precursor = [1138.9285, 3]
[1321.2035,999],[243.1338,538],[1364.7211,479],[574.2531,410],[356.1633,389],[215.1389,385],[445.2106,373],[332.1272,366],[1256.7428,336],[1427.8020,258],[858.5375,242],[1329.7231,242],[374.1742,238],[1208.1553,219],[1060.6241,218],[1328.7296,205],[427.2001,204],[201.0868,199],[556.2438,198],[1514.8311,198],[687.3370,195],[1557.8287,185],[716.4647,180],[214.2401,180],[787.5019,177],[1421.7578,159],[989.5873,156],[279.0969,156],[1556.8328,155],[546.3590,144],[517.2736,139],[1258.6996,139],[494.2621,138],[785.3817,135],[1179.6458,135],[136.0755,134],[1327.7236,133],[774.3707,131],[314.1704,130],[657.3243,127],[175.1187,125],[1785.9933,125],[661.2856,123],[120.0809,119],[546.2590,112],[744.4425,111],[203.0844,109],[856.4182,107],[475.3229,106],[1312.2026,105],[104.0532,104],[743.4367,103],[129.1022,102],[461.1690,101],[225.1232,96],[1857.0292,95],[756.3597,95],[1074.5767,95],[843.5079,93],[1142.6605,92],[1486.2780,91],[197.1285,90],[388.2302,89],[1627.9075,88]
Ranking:
* EIMAELSPEGPIYQAGTLSGNPVAMAAGLASLKK, confident
Modifications: none
Matched intensity: 76%
Bonds covered: 22 of 33
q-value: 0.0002
Residues the ladder does not order: E1-I2, P8-E9, P11-I12, Y13-Q14, G16-T17, G20-N21, P22-V23, G28-L29, S31-K34
Fragment ions: [(104.0532, "immonium M"), (129.1022, "y1-H2O"), (136.0755, "immonium Y"), (197.1285, "internal PV"), (201.0868, "internal AE"), (203.0844, "internal MA"), (215.1389, "a2"), (225.1232, "b2-H2O"), (243.1338, "b2"), (314.1704, "internal AEL"), (332.1272, "internal MAE"), (356.1633, "b3-H2O"), (374.1742, "b3"), (427.2001, "b4-H2O"), (445.2106, "b4"), (475.3229, "y4"), (494.2621, "internal PEGPI"), (546.2590, "a5"), (546.3590, "y5"), (556.2438, "b5-H2O"), (574.2531, "b5"), (657.3243, "internal PEGPIY"), (687.3370, "b6"), (716.4647, "y7"), (756.3597, "b7-H2O"), (774.3707, "b7"), (787.5019, "y8"), (858.5375, "y9"), (989.5873, "y10"), (1060.6241, "y11"), (1074.5767, "y22^2"), (1142.6605, "y12-NH3"), (1179.6458, "y24^2"), (1208.1553, "y25^2"), (1256.7428, "y13"), (1312.2026, "y27-H2O^2"), (1321.2035, "y27^2"), (1364.7211, "y28^2"), (1427.8020, "y15"), (1514.8311, "y16"), (1627.9075, "y17"), (1785.9933, "y19"), (1857.0292, "y20")]

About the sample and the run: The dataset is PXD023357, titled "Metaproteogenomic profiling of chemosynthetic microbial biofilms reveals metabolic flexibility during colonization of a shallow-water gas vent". Sample conditions: organism: microbial mat metagenome (Epsilon- and Gammaproteobacteria); material: filamentous microbial biofilm; setting: shallow-water marine gas vent, about 3 m depth; extract: total protein, Laemmli buffer and urea, in-gel trypsin digest; method: label-free nanoLC-MS/MS, C18, Q Exactive HF, data-dependent acquisition. Proteolysis was carried out with trypsin.